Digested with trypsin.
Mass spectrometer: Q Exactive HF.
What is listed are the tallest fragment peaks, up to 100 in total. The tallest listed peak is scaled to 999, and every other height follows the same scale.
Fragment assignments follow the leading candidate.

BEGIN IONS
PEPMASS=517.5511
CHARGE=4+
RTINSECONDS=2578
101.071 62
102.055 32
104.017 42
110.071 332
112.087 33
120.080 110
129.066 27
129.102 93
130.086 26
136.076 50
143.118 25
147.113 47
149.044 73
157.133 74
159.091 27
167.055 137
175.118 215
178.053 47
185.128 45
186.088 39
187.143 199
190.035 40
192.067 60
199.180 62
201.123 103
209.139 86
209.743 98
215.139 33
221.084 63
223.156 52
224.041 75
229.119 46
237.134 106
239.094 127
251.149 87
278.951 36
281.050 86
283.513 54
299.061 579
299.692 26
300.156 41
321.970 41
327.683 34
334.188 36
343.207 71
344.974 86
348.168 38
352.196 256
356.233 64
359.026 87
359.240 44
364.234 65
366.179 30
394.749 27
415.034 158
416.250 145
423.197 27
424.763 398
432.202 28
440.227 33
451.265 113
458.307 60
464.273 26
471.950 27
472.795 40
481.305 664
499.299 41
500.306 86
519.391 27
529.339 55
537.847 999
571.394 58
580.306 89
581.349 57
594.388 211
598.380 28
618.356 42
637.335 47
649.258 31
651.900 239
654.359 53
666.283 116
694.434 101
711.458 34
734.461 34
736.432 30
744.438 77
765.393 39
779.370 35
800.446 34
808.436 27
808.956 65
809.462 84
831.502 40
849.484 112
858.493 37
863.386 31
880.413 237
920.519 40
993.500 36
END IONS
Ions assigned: 175.118 -> y_1 +R; 343.207 -> y_3 +PA; 598.380 -> y_5 +VR; 299.692 -> y_5 2+; 711.458 -> y_6 +L; 356.233 -> y_6 2+; 424.763 -> y_7 2+ +H; 283.513 -> y_7 3+; 481.305 -> y_8 2+ +L; 537.847 -> y_9 2+ +L; 594.388 -> y_10 2+ +I; 651.900 -> y_11 2+ +D; 744.438 -> y_13 2+ +GQ; 808.956 -> y_14 2+ +E; 858.493 -> y_15 2+ +V; 618.356 -> y_16 3+ +H; 215.139 -> b_2 +TI; 352.196 -> b_3 +H; 451.265 -> b_4 +V; 580.306 -> b_5 +E; 637.335 -> b_6 +G; 765.393 -> b_7 +Q; 880.413 -> b_8 +D; 993.500 -> b_9 +I; 581.349 -> y_5-NH3; 694.434 -> y_6-NH3; 416.250 -> y_7-NH3 2+; 472.795 -> y_8-NH3 2+; 529.339 -> y_9-NH3 2+; 800.446 -> y_14-NH3 2+; 849.484 -> y_15-H2O 2+; 334.188 -> b_3-H2O; 863.386 -> b_8-NH3; 432.202 -> b_8-NH3 2+; 187.143 -> a_2; 186.088 -> internal GQ; 201.123 -> internal VE-CO; 209.139 -> internal HV-CO; 223.156 -> internal IH-CO; 229.119 -> internal VE; 237.134 -> internal HV; 251.149 -> internal IH; 348.168 -> internal HVE-H2O; 364.234 -> internal LLH; 366.179 -> internal HVE; 423.197 -> internal HVEG; 101.071 -> Q immonium; 102.055 -> E immonium; 110.071 -> H immonium; 112.087 -> R-NH3 immonium; 809.462 -> y_14 2+ iso1
Assignment: TIHVEGQDILLHLVRPAR
Confidence: 0.99
PTMs: none; Calculated monoisotopic mass: 2066.1749 Da; Mass error: +0.2 ppm; Share of listed intensity explained: 65%; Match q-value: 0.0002; Precursor neutral mass: 2066.175 Da; Residues the ladder does not order: T1-I2, V14-R15, P16-A17